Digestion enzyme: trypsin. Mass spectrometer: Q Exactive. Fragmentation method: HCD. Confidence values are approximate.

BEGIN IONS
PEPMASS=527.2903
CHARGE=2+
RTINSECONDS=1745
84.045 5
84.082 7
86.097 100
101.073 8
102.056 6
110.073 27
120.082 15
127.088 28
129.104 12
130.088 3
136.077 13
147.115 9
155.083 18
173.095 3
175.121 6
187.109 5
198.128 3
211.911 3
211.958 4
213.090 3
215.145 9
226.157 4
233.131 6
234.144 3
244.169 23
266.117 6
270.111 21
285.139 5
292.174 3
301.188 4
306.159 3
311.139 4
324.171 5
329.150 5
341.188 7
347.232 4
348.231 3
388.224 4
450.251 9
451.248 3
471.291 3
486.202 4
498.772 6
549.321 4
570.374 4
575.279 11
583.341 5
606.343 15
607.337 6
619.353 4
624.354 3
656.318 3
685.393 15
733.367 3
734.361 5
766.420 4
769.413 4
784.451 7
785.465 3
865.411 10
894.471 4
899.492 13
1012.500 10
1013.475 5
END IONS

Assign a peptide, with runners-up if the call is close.
GPDVDVNLPK
Probability correct: 0.99
Could also be: none in contention

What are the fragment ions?
147.12 [y1+], 244.17 [y2+], 471.29 [y4+], 570.37 [y5+], 685.39 [y6+], 784.45 [y7+], 899.49 [y8+], 450.25 [y8++], 498.77 [y9++], 155.08 [b2+], 270.11 [b3+], 129.10 [y1-H2O+], 130.09 [y1-NH3+], 226.16 [y2-H2O+], 127.09 [a2+], 213.09 [int. PD], 329.15 [int. DVN], 84.08 [immonium K-NH3], 86.10 [immonium L/I]

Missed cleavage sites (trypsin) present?
No site was missed.